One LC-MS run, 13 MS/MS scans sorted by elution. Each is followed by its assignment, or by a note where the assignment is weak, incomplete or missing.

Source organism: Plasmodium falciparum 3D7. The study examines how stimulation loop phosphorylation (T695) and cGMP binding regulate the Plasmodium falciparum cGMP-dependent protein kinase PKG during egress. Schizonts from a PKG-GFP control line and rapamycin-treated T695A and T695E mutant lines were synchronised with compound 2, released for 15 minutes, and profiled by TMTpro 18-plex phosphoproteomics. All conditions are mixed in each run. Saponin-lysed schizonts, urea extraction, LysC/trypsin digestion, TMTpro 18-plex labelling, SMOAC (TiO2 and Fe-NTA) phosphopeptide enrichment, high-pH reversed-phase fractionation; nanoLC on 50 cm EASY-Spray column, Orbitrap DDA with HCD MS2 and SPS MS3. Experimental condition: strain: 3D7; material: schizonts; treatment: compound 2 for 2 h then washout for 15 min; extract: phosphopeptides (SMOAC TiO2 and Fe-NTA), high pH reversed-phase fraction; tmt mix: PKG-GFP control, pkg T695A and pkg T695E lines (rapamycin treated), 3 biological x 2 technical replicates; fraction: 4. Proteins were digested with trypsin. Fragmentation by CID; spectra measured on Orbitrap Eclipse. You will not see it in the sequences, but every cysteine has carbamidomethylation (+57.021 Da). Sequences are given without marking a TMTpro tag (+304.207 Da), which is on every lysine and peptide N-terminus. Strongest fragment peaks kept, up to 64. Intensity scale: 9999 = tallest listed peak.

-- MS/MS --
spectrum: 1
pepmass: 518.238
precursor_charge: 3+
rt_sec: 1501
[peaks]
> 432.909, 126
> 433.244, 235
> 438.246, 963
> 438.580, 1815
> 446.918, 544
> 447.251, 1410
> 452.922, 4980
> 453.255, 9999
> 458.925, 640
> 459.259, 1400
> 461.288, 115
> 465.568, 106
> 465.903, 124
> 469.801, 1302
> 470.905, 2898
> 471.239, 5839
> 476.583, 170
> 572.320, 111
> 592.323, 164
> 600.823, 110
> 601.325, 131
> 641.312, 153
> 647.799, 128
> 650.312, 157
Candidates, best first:
* YYRS(ph)TS(ph)RR (0.10)
* YY(ph)RSTS(ph)RR (0.10)
* YY(ph)RS(ph)TSRR (0.05)
* Y(ph)YRSTS(ph)RR (0.05)
Fragment ions, assuming the first: -

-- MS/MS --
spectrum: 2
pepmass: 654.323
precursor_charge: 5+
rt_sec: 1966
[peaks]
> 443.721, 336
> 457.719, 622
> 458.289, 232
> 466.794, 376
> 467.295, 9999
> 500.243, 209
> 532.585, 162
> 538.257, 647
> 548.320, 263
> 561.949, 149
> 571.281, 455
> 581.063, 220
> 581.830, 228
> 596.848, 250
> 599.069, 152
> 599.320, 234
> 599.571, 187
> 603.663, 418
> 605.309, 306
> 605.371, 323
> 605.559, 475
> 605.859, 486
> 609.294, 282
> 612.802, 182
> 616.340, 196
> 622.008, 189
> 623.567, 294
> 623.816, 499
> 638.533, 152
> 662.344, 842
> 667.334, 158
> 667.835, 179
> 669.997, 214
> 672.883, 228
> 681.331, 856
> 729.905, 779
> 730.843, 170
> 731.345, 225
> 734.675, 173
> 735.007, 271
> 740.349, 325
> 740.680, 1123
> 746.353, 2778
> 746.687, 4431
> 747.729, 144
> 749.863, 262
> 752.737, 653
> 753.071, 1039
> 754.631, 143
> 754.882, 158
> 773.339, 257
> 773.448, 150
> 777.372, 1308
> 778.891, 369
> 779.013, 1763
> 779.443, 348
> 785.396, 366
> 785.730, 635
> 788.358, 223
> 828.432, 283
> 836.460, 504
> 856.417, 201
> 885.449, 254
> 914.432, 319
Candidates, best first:
* QNDDHPVNHHNVNLS(ph)NDPTQRK (0.98)
Monoisotopic mass: 3266.5827 Da
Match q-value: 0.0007
Source protein: Malaria antigen (PF3D7_1325400, Q8IE65)
Order not fixed by the main ion series: Q1-D3, P6-N8, L14-S15, N16-D17, P18-K22
Fragment ions:
b5++	457.719
y5-H2O++	458.289
y5++	467.295
b10+++	500.243
b11+++	538.257
b12+++	571.281
y7++	581.830
b13+++	609.294
b8++	612.802
y8-H3PO4++	616.340
b3	662.344
y9-H3PO4++	672.883
b9++	681.331
y10-H3PO4++	729.905
b10++	749.863
b4	777.372
y10++	778.891
b17+++	779.013
y11-H3PO4++	779.443
y17+++	785.396
y17+++ iso1	785.730
y11++	828.432
y12-H3PO4++	836.460
b12++	856.417
y12++	885.449
b5	914.432

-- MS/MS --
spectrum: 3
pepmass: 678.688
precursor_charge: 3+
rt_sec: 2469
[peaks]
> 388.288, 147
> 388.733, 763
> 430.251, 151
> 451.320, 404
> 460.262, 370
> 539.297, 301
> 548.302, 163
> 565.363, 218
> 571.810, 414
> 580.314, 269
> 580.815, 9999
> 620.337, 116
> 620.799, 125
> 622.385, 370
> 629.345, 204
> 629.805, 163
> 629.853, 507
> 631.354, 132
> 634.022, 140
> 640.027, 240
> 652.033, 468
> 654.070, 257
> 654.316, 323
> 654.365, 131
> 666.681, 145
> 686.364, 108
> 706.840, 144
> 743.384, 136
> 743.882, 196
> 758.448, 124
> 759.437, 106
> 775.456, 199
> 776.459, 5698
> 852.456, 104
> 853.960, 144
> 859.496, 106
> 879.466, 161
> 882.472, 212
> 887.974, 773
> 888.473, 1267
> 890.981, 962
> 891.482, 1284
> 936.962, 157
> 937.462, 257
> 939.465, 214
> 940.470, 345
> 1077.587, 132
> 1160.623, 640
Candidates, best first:
* LRESESAT(ph)PGGNK (0.99)
Monoisotopic mass: 2033.0440 Da
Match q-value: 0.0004
Source protein: Uncharacterized protein (PF3D7_0515400, C0H4E0)
Order not fixed by the main ion series: L1-E5, S6-A7, P9-G10
Fragment ions:
y5++	388.733
y6-H3PO4++	430.251
y1	451.320
b5++	460.262
b7++	539.297
y2	565.363
b8-H3PO4++	580.815
b8-H2O++	620.799
y3	622.385
b9-H3PO4++	629.345
b8++	629.805
b11-H3PO4++	686.364
b10++	706.840
b12-H3PO4++	743.384
b12-H3PO4++ iso1	743.882
y5-NH3	759.437
y5	776.459
y6-H3PO4	859.496
y6-H2O	939.465
b7	1077.587
b8-H3PO4	1160.623

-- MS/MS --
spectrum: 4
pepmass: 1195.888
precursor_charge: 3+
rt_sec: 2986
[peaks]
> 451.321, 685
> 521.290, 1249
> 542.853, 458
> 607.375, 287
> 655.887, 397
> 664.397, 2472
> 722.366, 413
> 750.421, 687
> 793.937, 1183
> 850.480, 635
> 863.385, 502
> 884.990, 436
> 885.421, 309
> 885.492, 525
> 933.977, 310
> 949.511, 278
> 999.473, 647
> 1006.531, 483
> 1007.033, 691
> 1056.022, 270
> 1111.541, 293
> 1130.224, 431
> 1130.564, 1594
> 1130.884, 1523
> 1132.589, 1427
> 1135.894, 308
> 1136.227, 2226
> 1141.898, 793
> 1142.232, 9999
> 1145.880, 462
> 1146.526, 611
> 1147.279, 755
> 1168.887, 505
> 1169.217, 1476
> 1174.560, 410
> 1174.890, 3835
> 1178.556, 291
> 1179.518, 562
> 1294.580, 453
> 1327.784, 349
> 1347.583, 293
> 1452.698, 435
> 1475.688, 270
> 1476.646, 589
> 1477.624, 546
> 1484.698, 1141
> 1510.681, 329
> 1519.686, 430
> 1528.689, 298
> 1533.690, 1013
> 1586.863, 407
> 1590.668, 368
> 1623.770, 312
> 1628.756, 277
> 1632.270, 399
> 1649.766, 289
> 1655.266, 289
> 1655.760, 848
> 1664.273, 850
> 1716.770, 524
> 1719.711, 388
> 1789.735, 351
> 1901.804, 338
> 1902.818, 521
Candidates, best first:
* TDSNYNM(ox)SNENES(ph)ISGDNENSKK (0.99)
Monoisotopic mass: 3584.6396 Da
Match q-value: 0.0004
Source protein: Serine/threonine-protein phosphatase (PF3D7_1018200, C6S3C9)
Order not fixed by the main ion series: T1-D2, S3-N4, M7-N9, E10-N11, G16-D17, N20-K22
Fragment ions:
y1	451.321
b2	521.290
y4++	542.853
y5++	607.375
y6-NH3++	655.887
y6++	664.397
b4	722.366
y8++	750.421
y9++	793.937
y10++	850.480
y11-H3PO4++	884.990
b5	885.421
y11-H3PO4++ iso1	885.492
y11++	933.977
y12-H3PO4++	949.511
b6	999.473
y13-H3PO4++	1006.531
y13-H3PO4++ iso1	1007.033
parent-CH4SO+++	1174.560
y6	1327.784
b9	1347.583
y9	1586.863
b11	1590.668
b12	1719.711
b14-H3PO4	1901.804
b14-H3PO4 iso1	1902.818

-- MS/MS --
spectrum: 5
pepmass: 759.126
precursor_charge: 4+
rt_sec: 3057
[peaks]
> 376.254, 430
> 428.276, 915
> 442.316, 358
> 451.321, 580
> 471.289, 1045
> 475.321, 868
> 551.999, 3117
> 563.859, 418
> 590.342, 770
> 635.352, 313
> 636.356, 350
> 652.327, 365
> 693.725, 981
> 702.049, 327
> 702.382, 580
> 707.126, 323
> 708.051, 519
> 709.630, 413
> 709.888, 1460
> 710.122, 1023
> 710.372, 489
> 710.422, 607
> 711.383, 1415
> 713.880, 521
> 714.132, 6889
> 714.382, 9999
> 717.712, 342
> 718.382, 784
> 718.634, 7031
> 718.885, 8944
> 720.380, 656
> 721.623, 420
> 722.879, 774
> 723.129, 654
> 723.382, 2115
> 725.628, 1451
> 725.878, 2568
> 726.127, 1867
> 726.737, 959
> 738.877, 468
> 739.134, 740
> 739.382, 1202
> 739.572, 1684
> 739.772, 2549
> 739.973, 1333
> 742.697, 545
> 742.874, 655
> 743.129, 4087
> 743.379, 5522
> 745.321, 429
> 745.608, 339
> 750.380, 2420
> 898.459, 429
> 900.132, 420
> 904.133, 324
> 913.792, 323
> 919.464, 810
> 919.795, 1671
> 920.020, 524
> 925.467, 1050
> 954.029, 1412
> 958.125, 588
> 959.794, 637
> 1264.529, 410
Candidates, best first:
* AVCDM(ox)NSS(ph)DIEERNEKK (0.50)
* AVCDM(ox)NS(ph)SDIEERNEKK (0.40)
Source protein: CCR4-NOT transcription complex subunit 4, putative (PF3D7_1235300, Q8I569)
Fragment ions, assuming the first:
b1	376.254
y5+++	428.276
y2++	442.316
y1	451.321
y6+++	471.289
b2	475.321
y8+++	551.999
y4++	563.859
y9+++	590.342
b3	635.352
parent-CH4SO++++	743.129
parent-CH4SO++++ iso1	743.379
b4	750.380

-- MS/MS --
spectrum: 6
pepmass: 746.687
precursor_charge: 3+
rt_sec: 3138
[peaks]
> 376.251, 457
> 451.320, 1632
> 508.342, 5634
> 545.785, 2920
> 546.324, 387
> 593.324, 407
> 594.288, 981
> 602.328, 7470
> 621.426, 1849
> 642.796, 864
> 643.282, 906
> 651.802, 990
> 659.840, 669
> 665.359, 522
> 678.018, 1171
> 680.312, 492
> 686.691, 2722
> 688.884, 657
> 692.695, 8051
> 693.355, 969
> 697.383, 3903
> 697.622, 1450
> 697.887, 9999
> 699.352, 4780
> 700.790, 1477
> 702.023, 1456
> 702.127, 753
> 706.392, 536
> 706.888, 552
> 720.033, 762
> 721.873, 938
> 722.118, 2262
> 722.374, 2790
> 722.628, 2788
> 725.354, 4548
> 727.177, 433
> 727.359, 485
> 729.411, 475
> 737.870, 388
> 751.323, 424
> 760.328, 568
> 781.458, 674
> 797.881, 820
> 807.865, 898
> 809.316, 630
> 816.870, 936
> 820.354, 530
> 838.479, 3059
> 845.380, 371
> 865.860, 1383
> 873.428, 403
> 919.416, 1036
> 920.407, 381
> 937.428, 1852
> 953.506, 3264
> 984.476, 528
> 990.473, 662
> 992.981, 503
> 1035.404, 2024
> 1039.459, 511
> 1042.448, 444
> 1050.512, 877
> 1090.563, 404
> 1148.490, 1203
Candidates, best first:
* ATS(ph)M(ox)EDIHDGCIGK (0.75)
* AT(ph)SM(ox)EDIHDGCIGK (0.25)
Source protein: Uncharacterized protein (PF3D7_1428900, Q8ILH5)
Fragment ions, assuming the first:
b1	376.251
y1	451.320
y2	508.342
y7++	545.785
b3-H3PO4	546.324
y8-H2O++	593.324
b8-H3PO4++	594.288
y8++	602.328
y3	621.426
b8++	643.282
b9-H3PO4++	651.802
y9++	659.840
b10-H3PO4++	680.312
b4-H3PO4	693.355
b9++	700.790
parent-CH4SO+++	725.354
b11-H3PO4++	760.328
y4	781.458
y11++	797.881
b11++	809.316
b12-H3PO4++	816.870
y5	838.479
b13-H3PO4++	845.380
b12++	865.860
b6-H3PO4	937.428
y6	953.506
b6	1035.404
b7-H3PO4	1050.512
y7	1090.563
b7	1148.490

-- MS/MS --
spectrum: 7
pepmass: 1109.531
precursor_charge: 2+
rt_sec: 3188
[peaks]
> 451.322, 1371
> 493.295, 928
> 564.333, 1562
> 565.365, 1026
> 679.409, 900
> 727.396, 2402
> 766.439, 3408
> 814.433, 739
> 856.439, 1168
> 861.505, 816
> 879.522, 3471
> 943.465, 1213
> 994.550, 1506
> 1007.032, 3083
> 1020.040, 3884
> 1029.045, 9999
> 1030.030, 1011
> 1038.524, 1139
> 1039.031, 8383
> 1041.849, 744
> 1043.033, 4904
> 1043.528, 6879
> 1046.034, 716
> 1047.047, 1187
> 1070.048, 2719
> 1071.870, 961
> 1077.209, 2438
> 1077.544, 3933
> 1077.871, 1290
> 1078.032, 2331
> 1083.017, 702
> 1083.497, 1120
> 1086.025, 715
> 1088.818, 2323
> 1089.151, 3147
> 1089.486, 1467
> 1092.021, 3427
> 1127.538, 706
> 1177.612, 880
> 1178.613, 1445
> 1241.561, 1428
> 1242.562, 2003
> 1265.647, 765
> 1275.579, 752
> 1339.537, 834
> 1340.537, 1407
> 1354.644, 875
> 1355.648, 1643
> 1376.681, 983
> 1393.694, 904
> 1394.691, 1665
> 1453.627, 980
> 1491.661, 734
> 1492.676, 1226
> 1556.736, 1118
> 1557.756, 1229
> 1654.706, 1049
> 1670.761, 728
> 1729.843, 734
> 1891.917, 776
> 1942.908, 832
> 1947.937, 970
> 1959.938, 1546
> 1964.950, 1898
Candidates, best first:
* STAYSENS(ph)DISNNK (0.99)
Monoisotopic mass: 2217.0448 Da
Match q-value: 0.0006
Source protein: Dynamin N-terminal domain-containing protein (PF3D7_0821000, Q8IB44)
Order not fixed by the main ion series: S1-T2, N7-S8
Fragment ions:
y1	451.322
b2	493.295
b3	564.333
y2	565.365
y3	679.409
b4	727.396
y4	766.439
b5	814.433
y5-H2O	861.505
y5	879.522
b6	943.465
y6	994.550
y8-H3PO4	1177.612
b9-H3PO4	1241.561
b9-H3PO4 iso1	1242.562
y8	1275.579
b9	1339.537
b10-H3PO4	1354.644
y10-H3PO4	1393.694
y10	1491.661
y10 iso1	1492.676
y11-H3PO4	1556.736

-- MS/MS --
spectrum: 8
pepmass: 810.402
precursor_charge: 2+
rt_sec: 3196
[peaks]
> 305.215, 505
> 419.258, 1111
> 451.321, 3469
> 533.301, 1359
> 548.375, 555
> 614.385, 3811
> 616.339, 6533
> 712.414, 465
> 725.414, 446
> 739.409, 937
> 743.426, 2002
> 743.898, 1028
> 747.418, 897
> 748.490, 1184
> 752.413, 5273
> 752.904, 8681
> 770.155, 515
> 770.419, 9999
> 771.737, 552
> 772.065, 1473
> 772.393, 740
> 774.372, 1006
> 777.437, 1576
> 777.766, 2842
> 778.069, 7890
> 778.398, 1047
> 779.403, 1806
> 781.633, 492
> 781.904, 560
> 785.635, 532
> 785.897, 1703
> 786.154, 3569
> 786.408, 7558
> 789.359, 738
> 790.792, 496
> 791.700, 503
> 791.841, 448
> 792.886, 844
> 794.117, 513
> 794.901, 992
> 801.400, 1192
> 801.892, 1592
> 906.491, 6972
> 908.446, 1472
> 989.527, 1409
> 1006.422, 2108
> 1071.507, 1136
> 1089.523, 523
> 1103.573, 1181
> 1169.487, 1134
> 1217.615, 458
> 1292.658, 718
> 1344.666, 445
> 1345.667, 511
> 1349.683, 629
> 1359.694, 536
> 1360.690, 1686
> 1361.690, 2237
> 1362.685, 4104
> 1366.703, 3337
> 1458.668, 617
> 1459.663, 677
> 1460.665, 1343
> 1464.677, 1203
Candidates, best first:
* NNT(ph)YEYK (0.99)
Monoisotopic mass: 1618.7889 Da
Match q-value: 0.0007
Order not fixed by the main ion series: none
Fragment ions:
cleaved tag	305.215
b1	419.258
y1	451.321
b2	533.301
y2	614.385
b3-H3PO4	616.339
y3-H2O	725.414
y3	743.426
b4-H3PO4	779.403
parent-H2O++	801.400
parent-NH3++	801.892
y4	906.491
b5-H3PO4	908.446
y5-H3PO4	989.527
b5	1006.422
b6-H3PO4	1071.507
y6-H3PO4	1103.573
b6	1169.487

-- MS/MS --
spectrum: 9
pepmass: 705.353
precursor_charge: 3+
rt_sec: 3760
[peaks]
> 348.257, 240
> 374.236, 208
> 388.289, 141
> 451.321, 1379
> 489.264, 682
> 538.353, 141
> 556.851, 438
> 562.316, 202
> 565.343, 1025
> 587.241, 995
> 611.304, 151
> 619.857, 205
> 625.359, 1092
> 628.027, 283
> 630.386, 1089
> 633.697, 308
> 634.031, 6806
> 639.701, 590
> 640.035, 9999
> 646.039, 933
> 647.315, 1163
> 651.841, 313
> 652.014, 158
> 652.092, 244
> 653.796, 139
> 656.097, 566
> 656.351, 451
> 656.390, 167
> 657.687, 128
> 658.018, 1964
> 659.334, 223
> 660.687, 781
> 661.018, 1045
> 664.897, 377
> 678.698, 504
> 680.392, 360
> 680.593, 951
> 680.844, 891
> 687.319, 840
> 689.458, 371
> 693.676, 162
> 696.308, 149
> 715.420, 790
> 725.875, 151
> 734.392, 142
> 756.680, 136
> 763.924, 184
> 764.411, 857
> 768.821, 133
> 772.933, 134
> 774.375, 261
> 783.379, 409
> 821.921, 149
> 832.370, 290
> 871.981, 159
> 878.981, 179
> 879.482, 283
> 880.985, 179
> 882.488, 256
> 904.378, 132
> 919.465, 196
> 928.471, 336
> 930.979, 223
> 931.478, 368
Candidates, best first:
* S(ph)DTS(ph)FKNDK (0.90)
* S(ph)DT(ph)SFKNDK (0.05)
Monoisotopic mass: 2113.0316 Da
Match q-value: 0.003
Source protein: Nuclear polyadenylated RNA-binding protein NAB2, putative (PF3D7_0623100, C6KT67)
Order not fixed by the main ion series: T3-S4, N7-D8
Fragment ions, assuming the first:
y1	451.321
b2-H3PO4	489.264
y4++	556.851
b2	587.241
y5++	630.386
y6-H3PO4++	664.897
y3	680.392
y7-H3PO4++	715.420
y7++	764.411
y8-H3PO4++	772.933
b8-H3PO4++	783.379
y8++	821.921
b8++	832.370
b5-H3PO4	904.378

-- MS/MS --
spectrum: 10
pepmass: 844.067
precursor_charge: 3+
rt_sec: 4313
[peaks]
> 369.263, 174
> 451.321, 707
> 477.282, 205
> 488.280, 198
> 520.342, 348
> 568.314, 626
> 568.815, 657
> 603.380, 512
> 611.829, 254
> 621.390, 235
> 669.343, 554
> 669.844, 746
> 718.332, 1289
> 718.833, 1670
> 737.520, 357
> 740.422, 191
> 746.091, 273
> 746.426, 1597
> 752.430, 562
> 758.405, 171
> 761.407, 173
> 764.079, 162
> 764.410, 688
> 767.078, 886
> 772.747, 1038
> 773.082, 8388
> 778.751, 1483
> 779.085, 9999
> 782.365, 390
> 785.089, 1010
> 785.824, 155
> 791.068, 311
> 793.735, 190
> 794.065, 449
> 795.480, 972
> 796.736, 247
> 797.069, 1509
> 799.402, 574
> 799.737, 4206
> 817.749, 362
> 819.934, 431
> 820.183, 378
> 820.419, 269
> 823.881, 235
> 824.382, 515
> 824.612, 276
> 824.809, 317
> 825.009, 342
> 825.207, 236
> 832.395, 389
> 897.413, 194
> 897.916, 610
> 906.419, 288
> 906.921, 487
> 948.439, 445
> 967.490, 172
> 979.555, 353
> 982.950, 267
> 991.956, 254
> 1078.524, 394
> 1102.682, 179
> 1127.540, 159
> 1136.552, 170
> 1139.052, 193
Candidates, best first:
* YINTRNS(ph)SDQTFTS(ph)K (0.35)
* YINTRNS(ph)SDQT(ph)FTSK (0.20)
* YINT(ph)RNSSDQTFTS(ph)K (0.10)
* YINTRNS(ph)SDQTFT(ph)SK (0.05)
Fragment ions, assuming the first:
y1	451.321
y2-H3PO4	520.342
b7-H3PO4++	568.314
b7-H3PO4++ iso1	568.815
b8-H3PO4++	611.829
y3-H3PO4	621.390
b9-H3PO4++	669.343
b9-H3PO4++ iso1	669.844
b9++	718.332
b9++ iso1	718.833
b10++	782.365
b11-H2O++	823.881
b12-H2O++	897.413
b12++	906.419
b12++ iso1	906.921
b13-NH3++	948.439
y5	967.490
y6-NH3	1078.524

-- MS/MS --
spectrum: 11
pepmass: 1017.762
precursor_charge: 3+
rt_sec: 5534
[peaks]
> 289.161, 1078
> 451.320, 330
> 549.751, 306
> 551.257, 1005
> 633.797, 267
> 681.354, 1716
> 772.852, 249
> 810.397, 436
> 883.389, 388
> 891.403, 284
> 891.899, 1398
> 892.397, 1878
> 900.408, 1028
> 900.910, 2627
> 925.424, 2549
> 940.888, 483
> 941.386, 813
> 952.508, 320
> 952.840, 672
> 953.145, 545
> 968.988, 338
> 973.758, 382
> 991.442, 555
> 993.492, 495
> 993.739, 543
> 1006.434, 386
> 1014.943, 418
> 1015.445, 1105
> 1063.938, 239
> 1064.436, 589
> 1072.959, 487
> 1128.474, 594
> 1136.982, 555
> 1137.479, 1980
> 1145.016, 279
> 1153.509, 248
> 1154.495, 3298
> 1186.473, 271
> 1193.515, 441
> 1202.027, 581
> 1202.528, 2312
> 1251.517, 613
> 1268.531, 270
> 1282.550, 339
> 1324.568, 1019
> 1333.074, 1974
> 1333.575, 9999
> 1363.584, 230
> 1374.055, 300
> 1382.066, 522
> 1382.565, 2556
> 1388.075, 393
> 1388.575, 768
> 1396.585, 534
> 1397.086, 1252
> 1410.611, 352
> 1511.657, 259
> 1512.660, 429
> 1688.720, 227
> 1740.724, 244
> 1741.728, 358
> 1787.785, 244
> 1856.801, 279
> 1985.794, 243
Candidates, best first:
* NFDEDNDQQYNVS(ph)FERDFDNR (0.99)
Monoisotopic mass: 3050.2640 Da
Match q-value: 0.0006
Source protein: GYF domain-containing protein (PF3D7_0604500, C6KSP3)
Order not fixed by the main ion series: N1-D3, N6-D7, Y10-S13, F14-R16, N20-R21
Fragment ions:
y2	289.161
y8++	549.751
y4	551.257
y10-H3PO4++	633.797
b3	681.354
b4	810.397
y14-H3PO4++	900.408
b5	925.424
y14-NH3++	940.888
y14-NH3++ iso1	941.386
y16-H3PO4++	1014.943
y16++	1063.938
y16++ iso1	1064.436
y18-H3PO4++	1136.982
b7-NH3	1137.479
b7	1154.495
b16++	1193.515
b17-H3PO4++	1202.027
b8	1282.550
b18++	1324.568
b19-H3PO4++	1333.074
b19++	1382.066
b9	1410.611

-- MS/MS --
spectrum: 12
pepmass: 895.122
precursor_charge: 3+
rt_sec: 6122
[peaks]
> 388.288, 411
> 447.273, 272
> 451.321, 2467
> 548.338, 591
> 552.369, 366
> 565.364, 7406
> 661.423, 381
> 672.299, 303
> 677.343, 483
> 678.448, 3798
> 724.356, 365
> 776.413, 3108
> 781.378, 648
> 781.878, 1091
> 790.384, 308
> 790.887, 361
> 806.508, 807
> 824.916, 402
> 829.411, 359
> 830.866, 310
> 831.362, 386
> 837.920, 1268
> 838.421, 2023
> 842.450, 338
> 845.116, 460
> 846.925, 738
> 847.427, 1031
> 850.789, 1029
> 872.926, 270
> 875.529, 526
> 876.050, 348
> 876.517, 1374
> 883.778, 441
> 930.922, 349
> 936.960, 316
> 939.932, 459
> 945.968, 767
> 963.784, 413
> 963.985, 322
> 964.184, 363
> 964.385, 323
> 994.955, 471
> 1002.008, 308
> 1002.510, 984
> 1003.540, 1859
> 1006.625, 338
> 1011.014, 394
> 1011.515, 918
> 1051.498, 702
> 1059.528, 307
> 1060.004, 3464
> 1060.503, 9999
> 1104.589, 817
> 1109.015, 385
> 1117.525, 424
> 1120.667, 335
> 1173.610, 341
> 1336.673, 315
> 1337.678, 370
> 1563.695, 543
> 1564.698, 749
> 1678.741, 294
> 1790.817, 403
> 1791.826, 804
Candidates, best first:
* EENVLNTS(ph)YENISQLNK (0.90)
* EENVLNT(ph)SYENISQLNK (0.05)
Monoisotopic mass: 2682.3399 Da
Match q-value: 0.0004
Source protein: Uncharacterized protein (PF3D7_1121100, Q8IIF6)
Order not fixed by the main ion series: E1-N3, L5-N6, S8-E10
Fragment ions, assuming the first:
y5++	447.273
y1	451.321
y2-NH3	548.338
y2	565.364
y3-NH3	661.423
b3	677.343
y3	678.448
b4	776.413
y10-H2O++	781.378
y10-NH3++	781.878
y10++	790.384
y10++ iso1	790.887
y4	806.508
y5-H2O	875.529
y5-NH3	876.517
y13-NH3++	945.968
b6	1003.540
y6	1006.625
b7	1104.589
y7	1120.667
b8-H3PO4	1173.610
b9-H3PO4	1336.673
b9-H3PO4 iso1	1337.678
b10	1563.695
b10 iso1	1564.698
b12	1790.817
b12 iso1	1791.826

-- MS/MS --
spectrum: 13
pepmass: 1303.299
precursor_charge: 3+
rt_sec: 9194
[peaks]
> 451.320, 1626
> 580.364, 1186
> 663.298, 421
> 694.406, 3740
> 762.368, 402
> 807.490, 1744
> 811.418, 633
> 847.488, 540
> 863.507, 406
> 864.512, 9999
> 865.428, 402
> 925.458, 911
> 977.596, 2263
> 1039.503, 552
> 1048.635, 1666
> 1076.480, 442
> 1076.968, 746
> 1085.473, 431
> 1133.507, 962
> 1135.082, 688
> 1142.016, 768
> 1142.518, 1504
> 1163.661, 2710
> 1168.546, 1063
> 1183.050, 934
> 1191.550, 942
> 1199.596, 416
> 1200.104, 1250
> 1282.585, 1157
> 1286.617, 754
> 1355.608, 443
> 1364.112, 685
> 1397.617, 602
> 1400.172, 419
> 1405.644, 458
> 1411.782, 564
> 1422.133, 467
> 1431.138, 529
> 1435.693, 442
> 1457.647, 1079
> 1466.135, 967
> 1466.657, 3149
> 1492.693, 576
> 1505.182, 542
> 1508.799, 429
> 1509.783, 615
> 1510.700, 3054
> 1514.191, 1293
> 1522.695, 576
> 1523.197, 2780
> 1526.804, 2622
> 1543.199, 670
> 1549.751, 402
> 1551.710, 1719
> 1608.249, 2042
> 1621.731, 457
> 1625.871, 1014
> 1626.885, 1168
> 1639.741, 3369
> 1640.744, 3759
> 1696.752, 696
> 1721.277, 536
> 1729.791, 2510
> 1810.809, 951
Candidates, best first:
* EETFNNENDIEGNTEEIVDTFDALGLNEK (0.99)
Monoisotopic mass: 3906.8780 Da
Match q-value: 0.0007
Source protein: RNA helicase (PF3D7_1468700, Q8IKF0)
Order not fixed by the main ion series: E1-F4, T14-I17, T20-F21
Fragment ions:
y1	451.320
y2	580.364
y3	694.406
y4	807.490
b4	811.418
y5-NH3	847.488
y5	864.512
b5	925.458
y6	977.596
b6	1039.503
y7	1048.635
y18++	1135.082
y8	1163.661
b7	1168.546
y19++	1199.596
b8	1282.585
b9	1397.617
y10	1411.782
b10-H2O	1492.693
y11-H2O	1508.799
y11-NH3	1509.783
b10	1510.700
y11	1526.804
b11-H2O	1621.731
y12	1625.871
y12 iso1	1626.885
b11	1639.741
b11 iso1	1640.744
b12	1696.752
b13	1810.809